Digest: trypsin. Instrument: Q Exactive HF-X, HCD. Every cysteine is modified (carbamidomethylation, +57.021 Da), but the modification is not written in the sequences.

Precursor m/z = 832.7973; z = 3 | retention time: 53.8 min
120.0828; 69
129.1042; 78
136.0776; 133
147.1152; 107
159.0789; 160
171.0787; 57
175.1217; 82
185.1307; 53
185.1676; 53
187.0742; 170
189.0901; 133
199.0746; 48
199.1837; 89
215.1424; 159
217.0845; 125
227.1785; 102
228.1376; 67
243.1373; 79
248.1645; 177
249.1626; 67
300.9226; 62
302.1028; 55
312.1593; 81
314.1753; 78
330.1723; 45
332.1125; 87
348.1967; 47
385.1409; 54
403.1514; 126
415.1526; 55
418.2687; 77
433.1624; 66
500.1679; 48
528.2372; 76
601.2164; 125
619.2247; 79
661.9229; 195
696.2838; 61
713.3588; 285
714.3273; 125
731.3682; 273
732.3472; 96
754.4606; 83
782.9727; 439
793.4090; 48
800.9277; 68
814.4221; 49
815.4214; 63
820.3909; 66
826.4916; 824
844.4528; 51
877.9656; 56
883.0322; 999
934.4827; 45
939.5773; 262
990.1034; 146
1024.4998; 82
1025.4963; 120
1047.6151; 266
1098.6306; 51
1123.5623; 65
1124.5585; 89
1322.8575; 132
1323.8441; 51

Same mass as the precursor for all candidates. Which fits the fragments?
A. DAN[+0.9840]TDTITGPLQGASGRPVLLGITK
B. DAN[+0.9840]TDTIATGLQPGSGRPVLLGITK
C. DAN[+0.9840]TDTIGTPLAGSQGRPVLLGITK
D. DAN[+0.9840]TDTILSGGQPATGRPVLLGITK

Choice D (DAN[+0.9840]TDTILSGGQPATGRPVLLGITK). b and y ions that find a matching peak: 11 for A, 11 for B, 11 for C and 15 for D.

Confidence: very likely
Marked peaks:
147.1152  y1
248.1645  y2
418.2687  y4
661.9229  y13++
754.4606  y15++
782.9727  y16++
826.4916  y17++
883.0322  y18++
939.5773  y19++
990.1034  y20++
1047.6151  y21++
187.0742  b2
302.1028  b3
403.1514  b4
619.2247  b6
129.1042  y1-H2O
385.1409  b4-H2O
500.1679  b5-H2O
601.2164  b6-H2O
820.3909  b17-NH3++
159.0789  a2
189.0901  int N[+0.9840]T-CO
199.0746  int N[+0.9840]T-H2O
199.1837  int IL-CO
215.1424  int TI
217.0845  int N[+0.9840]T
227.1785  int IL
312.1593  int DTI-H2O
330.1723  int DTI
332.1125  int N[+0.9840]TD
433.1624  int N[+0.9840]TDT